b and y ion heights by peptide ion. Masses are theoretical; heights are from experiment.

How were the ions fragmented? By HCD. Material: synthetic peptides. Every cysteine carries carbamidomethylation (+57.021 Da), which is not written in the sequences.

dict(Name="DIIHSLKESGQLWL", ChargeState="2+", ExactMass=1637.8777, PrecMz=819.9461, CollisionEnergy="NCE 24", peakList={229.118: (7.6, "b2"), 318.181: (33.7, "y2"), 342.202: (3.7, "b3"), 431.265: (4.3, "y3"), 479.261: (12.4, "b4"), 559.324: (4.2, "y4"), 566.293: (5.9, "b5"), 604.817: (7.5, "b11++"), 649.349: (21.8, "y11++"), 661.359: (60.0, "b12++"), 679.377: (8.4, "b6"), 705.891: (10.9, "y12++"), 754.399: (100.0, "b13++"), 807.472: (2.8, "b7"), 832.420: (2.4, "y7"), 936.515: (5.4, "b8"), 960.515: (3.6, "y8"), 1023.547: (3.3, "b9"), 1160.631: (8.7, "y10"), 1208.627: (6.2, "b11"), 1297.690: (4.3, "y11"), 1321.711: (13.8, "b12")})

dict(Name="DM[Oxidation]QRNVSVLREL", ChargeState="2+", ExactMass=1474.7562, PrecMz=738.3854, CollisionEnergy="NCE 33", peakList={132.102: (5.0, "y1"), 261.145: (3.2, "y2"), 263.070: (8.7, "b2"), 417.246: (13.7, "y3"), 424.190: (2.4, "b7++"), 530.330: (17.6, "y4"), 543.325: (2.8, "y9++"), 547.229: (4.2, "b4"), 607.354: (19.9, "y10++"), 608.317: (16.1, "b10++"), 629.398: (11.9, "y5"), 672.838: (14.0, "b11++"), 680.872: (100.0, "y11++"), 716.430: (42.4, "y6"), 760.341: (5.3, "b6"), 815.499: (14.6, "y7"), 847.373: (5.2, "b7"), 929.541: (25.9, "y8"), 946.441: (15.4, "b8"), 1059.525: (3.7, "b9")})

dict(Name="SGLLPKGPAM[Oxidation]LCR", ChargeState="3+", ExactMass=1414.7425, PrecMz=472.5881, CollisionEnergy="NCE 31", peakList={145.061: (7.3, "b2"), 175.119: (4.7, "y1"), 258.145: (37.5, "b3"), 298.138: (0.4, "y4++"), 327.203: (0.6, "b7++"), 335.150: (2.6, "y2"), 371.229: (2.2, "b4"), 382.183: (2.1, "y6++"), 410.694: (3.7, "y7++"), 448.234: (5.0, "y3"), 474.741: (21.5, "y8++"), 523.268: (100.0, "y9++"), 579.810: (22.8, "y10++"), 595.269: (3.4, "y4"), 636.352: (3.2, "y11++"), 653.398: (1.3, "b7"), 664.862: (4.1, "y12++"), 666.306: (1.8, "y5"), 763.359: (7.1, "y6"), 820.380: (33.7, "y7"), 948.475: (4.3, "y8"), 1045.528: (2.8, "y9")})

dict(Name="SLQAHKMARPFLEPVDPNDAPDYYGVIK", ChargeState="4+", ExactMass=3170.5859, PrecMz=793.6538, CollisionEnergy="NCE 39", peakList={147.113: (49.8, "y1"), 201.123: (50.3, "b2"), 260.197: (39.8, "y2"), 329.182: (51.6, "b3"), 359.265: (9.4, "y3"), 400.219: (22.4, "b4"), 416.287: (45.6, "y4"), 477.750: (43.2, "y8++"), 503.938: (7.5, "b13+++"), 512.279: (10.7, "b9++"), 537.278: (26.3, "b5"), 579.350: (33.3, "y5"), 634.340: (16.5, "b11++"), 665.373: (21.6, "b6"), 690.882: (26.8, "b12++"), 716.362: (6.8, "b19+++"), 742.413: (43.5, "y6"), 755.403: (97.9, "b13++"), 796.413: (15.5, "b7"), 803.930: (33.6, "b14++"), 853.464: (14.7, "b15++"), 857.440: (35.4, "y7"), 910.977: (75.8, "b16++"), 954.493: (100.0, "y8"), 1023.552: (10.8, "b9"), 1025.530: (34.9, "y9"), 1254.600: (9.5, "y11"), 1509.799: (9.0, "b13")})

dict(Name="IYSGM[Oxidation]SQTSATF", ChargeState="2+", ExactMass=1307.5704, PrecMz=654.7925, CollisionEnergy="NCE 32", peakList={166.086: (100.0, "y1"), 267.134: (92.3, "y2"), 277.155: (31.1, "b2"), 568.244: (9.6, "b5"), 783.334: (8.3, "b7"), 884.382: (6.5, "b8"), 1042.451: (4.5, "b10")})

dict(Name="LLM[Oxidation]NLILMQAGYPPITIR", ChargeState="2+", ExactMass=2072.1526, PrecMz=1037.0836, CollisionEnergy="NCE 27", peakList={175.119: (11.5, "y1"), 374.211: (6.8, "b3"), 389.251: (24.7, "y3"), 601.338: (20.3, "b5"), 696.440: (100.0, "y6"), 714.422: (11.3, "b6"), 859.504: (7.1, "y7"), 916.525: (36.3, "y8"), 987.562: (17.5, "y9"), 1086.605: (6.9, "b9"), 1115.621: (29.5, "y10"), 1246.661: (30.5, "y11"), 1359.745: (57.0, "y12"), 1377.727: (7.9, "b12"), 1472.829: (30.0, "y13")})

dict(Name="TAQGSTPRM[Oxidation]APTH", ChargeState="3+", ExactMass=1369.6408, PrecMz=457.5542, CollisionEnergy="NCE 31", peakList={129.066: (0.7, "y2++"), 156.077: (100.0, "y1"), 173.092: (44.0, "b2"), 257.124: (8.8, "y2"), 301.151: (3.0, "b3"), 354.177: (18.3, "y3"), 413.205: (32.3, "y7++"), 425.214: (4.0, "y4"), 463.729: (9.3, "y8++"), 507.245: (6.4, "y9++"), 535.756: (69.1, "y10++"), 572.250: (1.2, "y5"), 599.785: (33.4, "y11++"), 635.304: (10.1, "y12++"), 825.404: (10.1, "y7"), 926.451: (1.5, "y8"), 1013.483: (1.4, "y9"), 1070.505: (1.8, "y10"), 1114.531: (1.1, "b11")})